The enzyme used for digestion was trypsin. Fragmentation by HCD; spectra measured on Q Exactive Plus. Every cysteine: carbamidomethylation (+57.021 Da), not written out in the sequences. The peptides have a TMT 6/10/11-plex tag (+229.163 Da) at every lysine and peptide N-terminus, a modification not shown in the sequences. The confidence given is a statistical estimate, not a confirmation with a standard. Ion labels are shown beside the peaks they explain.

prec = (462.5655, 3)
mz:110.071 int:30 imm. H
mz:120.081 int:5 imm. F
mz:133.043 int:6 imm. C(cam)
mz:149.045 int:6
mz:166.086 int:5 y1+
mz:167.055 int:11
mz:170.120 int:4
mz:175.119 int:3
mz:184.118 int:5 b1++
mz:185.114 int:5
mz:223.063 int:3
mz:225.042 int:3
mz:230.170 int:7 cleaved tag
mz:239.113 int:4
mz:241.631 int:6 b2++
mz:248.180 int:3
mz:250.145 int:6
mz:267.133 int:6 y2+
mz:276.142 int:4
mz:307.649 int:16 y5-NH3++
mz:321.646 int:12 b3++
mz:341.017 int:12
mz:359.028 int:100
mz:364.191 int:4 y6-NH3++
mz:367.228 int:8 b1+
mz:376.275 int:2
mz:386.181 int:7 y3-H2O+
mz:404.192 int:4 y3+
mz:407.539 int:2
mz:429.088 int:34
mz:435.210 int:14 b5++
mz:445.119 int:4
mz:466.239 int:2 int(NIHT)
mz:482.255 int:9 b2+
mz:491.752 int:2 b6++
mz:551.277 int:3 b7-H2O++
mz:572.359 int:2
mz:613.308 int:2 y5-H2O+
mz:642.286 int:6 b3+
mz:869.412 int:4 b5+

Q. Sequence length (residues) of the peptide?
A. Residues: 9.

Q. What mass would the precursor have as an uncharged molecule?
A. 1384.675 Da, calculated as (m/z − 1.00728) × 3.

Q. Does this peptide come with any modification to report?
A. No modification to report.

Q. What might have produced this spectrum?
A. HDCINIHTF (near certain, 99%)